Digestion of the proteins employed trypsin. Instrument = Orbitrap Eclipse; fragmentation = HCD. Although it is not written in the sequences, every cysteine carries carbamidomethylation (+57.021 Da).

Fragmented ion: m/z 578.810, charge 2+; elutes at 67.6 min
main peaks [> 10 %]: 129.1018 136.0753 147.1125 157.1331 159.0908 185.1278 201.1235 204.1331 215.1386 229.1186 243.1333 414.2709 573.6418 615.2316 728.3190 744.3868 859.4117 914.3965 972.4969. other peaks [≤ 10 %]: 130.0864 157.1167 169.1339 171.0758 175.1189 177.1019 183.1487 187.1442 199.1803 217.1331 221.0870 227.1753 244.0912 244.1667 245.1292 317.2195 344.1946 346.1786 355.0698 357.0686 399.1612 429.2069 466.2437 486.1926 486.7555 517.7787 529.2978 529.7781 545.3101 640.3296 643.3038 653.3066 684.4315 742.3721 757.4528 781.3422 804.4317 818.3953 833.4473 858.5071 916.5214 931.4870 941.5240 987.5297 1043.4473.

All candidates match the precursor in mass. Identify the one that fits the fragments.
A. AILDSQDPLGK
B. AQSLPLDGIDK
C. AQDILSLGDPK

A; AILDSQDPLGK. Number of matched b and y ions: 10 for A, 1 for B and 3 for C.

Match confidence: 0.99
Matched peaks: y_1-H2O = 129.1018; y_1-NH3 = 130.0864; y_1 = 147.1125; a_2 = 157.1331; b_2 = 185.1278; internal IL-CO = 199.1803; internal LD-CO = 201.1235; y_2 = 204.1331; internal IL = 227.1753; internal LD = 229.1186; internal QD = 244.0912; y_3 = 317.2195; y_4 = 414.2709; y_9++ = 486.7555; y_5 = 529.2978; y_6-NH3 = 640.3296; y_7 = 744.3868; y_8 = 859.4117; y_9 = 972.4969
Likely interfering peptide: LRDEEVHTGLGELLR (3+), giving y_1 = 175.1189; b_5 = 643.3038; b_6 = 742.3721; y_7 = 757.4528; y_8 = 858.5071